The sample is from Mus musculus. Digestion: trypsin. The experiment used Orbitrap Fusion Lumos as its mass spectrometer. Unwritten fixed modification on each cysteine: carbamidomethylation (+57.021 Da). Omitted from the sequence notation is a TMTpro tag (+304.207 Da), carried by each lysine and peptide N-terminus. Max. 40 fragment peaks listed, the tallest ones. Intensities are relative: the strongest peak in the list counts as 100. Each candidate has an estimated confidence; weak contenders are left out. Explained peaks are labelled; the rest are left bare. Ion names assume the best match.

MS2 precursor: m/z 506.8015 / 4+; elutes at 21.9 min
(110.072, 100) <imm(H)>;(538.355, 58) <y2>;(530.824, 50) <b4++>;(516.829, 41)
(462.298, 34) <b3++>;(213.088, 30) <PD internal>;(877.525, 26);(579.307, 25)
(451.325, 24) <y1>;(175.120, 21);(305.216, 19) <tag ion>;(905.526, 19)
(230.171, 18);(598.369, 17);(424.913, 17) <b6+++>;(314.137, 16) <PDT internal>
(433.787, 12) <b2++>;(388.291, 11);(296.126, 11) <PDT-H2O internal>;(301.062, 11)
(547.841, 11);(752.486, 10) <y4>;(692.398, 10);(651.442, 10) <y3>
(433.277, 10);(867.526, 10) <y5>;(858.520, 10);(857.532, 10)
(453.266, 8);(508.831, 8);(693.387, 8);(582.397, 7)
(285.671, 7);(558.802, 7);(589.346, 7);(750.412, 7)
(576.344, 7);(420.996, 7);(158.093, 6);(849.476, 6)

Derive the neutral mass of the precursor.
2023.177 Da = 4 × (m/z − 1.00728).

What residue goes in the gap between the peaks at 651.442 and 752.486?
A difference of 101.044 is observed; it matches threonine (T), residue mass 101.048.

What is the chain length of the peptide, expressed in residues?
10 residues in total.

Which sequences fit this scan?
{"KEGHPDTLSK": "90%"}

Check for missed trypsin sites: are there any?
Missed cleavage count: 1; located after K1.

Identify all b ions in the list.
b2, b3, b4 and b6.